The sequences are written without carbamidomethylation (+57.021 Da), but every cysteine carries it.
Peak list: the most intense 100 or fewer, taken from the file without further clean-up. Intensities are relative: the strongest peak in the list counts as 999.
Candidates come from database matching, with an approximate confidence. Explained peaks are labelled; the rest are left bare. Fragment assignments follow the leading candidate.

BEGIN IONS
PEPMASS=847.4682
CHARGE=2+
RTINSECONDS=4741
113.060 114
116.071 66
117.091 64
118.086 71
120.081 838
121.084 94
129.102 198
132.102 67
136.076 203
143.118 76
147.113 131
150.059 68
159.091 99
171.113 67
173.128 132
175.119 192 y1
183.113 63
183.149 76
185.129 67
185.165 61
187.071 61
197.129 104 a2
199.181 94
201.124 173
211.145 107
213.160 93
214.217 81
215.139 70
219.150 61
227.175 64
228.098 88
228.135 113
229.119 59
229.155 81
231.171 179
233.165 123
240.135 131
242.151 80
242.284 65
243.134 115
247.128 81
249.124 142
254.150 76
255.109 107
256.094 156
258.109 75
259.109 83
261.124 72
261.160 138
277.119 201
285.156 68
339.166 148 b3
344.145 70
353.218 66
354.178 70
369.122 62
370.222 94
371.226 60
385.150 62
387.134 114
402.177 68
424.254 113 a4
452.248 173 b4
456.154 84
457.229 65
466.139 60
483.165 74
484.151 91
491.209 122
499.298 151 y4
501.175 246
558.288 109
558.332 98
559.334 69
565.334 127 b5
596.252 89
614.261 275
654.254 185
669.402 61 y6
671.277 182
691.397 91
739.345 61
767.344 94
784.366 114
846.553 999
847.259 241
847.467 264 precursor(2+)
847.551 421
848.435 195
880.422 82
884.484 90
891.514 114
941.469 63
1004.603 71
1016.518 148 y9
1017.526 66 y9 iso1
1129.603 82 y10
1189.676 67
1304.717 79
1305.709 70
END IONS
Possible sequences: {"[Gln->pyro-Glu]-QLNILISEMGLPLNR": "high"}
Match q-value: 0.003
Stretches of unproven order: Q1-N3, S7-M9, G10-L11, P12-N14

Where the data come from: Enzymatic digestion was performed using trypsin. Instrument = Orbitrap Exploris 480; fragmentation = HCD.